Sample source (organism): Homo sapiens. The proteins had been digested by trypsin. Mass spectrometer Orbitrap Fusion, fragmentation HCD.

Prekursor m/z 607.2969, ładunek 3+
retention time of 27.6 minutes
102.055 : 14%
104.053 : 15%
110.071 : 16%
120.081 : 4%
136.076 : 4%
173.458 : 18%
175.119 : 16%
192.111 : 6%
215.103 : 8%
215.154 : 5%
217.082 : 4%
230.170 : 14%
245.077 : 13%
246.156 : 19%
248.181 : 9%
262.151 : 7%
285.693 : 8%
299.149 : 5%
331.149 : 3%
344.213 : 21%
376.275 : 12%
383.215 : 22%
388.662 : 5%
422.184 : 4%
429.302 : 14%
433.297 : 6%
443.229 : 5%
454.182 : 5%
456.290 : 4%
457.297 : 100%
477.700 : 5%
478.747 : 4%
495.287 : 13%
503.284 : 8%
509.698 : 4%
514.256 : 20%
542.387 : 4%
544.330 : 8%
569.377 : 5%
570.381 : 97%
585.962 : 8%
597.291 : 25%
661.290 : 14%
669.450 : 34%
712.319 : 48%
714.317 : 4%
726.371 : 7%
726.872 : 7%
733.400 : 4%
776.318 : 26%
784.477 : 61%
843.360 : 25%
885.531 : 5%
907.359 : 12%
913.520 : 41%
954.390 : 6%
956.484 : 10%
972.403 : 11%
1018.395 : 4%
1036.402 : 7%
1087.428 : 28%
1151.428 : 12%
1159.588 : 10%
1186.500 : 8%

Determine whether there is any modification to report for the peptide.
Yes. To be listed: a TMT 6/10/11-plex tag on the N-terminus and oxidation on M9.

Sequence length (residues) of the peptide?
Its length is 13 residues.

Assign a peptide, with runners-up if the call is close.
(tmt)-NILVDEMDM(ox)MHAR (prob. 95%)

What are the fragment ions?
175.12: y1 | 246.16: y2 | 383.22: y3 | 192.11: y3^2 | 514.26: y4 | 661.29: y5 | 331.15: y5^2 | 776.32: y6 | 388.66: y6^2 | 907.36: y7 | 454.18: y7^2 | 1036.40: y8 | 1151.43: y9 | 344.21: b1 | 457.30: b2 | 570.38: b3 | 669.45: b4 | 784.48: b5 | 913.52: b6 | 1159.59: b8 | 597.29: y5-CH4SO | 299.15: y5-CH4SO^2 | 712.32: y6-CH4SO | 843.36: y7-CH4SO | 422.18: y7-CH4SO^2 | 972.40: y8-CH4SO | 1018.40: y8-H2O | 509.70: y8-H2O^2 | 1087.43: y9-CH4SO | 1186.50: y10-CH4SO | 429.30: a2 | 542.39: a3 | 585.96: precursor-CH4SO^3 | 215.10: internal VD | 217.08: internal DE-CO | 245.08: internal DE | 102.06: immonium E | 104.05: immonium M | 110.07: immonium H | 230.17: whole tag

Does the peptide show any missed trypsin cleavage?
No, none.

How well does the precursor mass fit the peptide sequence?
A theoretical m/z of 607.2949 puts the error at +3.2 ppm.

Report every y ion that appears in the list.
y1, y2, y3, y4, y5, y6, y7, y8 and y9.

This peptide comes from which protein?
IQ domain-containing protein N (IQCN, Q9H0B3), residues 93 to 105.